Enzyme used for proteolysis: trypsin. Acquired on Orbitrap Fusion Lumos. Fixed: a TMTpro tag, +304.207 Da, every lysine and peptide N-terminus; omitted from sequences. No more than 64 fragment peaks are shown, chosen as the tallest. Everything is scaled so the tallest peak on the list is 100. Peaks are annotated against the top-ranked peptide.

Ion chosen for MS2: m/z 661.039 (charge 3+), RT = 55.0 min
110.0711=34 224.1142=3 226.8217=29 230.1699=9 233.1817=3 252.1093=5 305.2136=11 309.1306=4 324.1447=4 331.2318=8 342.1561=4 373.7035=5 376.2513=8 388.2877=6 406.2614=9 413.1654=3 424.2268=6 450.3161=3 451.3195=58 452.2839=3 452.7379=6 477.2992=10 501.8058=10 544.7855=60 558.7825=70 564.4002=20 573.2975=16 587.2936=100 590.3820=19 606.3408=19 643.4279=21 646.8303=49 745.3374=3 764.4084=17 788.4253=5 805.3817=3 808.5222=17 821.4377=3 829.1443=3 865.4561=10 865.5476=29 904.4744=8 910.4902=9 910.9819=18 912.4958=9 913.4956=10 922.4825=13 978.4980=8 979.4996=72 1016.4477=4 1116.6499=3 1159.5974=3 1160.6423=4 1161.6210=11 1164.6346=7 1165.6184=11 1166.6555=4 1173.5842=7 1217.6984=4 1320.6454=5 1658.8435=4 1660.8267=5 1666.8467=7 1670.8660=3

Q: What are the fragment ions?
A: H immonium 110.07, GGH internal 252.11, tag ion 305.21, GGHG internal 309.13, y3++ 331.23, HGF internal 342.16, b1+ 406.26, y1+ 451.32, b2+ 477.30, y6++ 501.81, b9++ 558.78, y2+ 564.40, b10++ 587.29, b3+ 606.34, b5+ 764.41, y13++ 788.43, y4+ 808.52, b6+ 865.46, y5+ 865.55, b7-H2O+ 904.47, b7+ 922.48, b8+ 979.50, y8+ 1116.65, b10+ 1173.58, y9+ 1217.70, b11+ 1320.65

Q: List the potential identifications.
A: TAESATGGHGFPLK (confidence 0.99)

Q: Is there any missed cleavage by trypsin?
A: It has none.

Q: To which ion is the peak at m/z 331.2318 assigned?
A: That peak, m/z 331.2318, is y3++: the last 3 residues (PLK), charge 2+.